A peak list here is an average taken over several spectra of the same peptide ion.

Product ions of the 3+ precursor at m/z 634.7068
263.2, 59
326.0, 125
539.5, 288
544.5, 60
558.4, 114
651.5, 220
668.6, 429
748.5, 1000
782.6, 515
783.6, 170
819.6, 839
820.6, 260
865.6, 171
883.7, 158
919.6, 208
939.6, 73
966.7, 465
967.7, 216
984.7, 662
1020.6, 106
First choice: RVLVVTNTTVAPLYLDK
Match probability: 99%
Could also be: none in contention
PTMs: none
Chemical formula: C87H148N22O25
Theoretical neutral mass: 1901.0986 Da
Cleavages seen: 6 of 16
Stretches of unproven order: R1-N7, L13-K17
Assignments: 651.5 y5; 748.5 y6; 819.6 y7; 782.6 b7; 883.7 b8; 984.7 b9; 865.6 b8-18; 966.7 b9-18; 539.5 a5; 326.0 b6-18^2+ or y5^2+; 668.6 b6 or y12^2+; 783.6 b7 iso1; 820.6 y7 iso1; 967.7 b9-18 iso1

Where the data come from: Sample species: Zea mays. Precursor fragmentation: HCD. Low-resolution MS/MS; allow 0.5 m/z on fragment masses.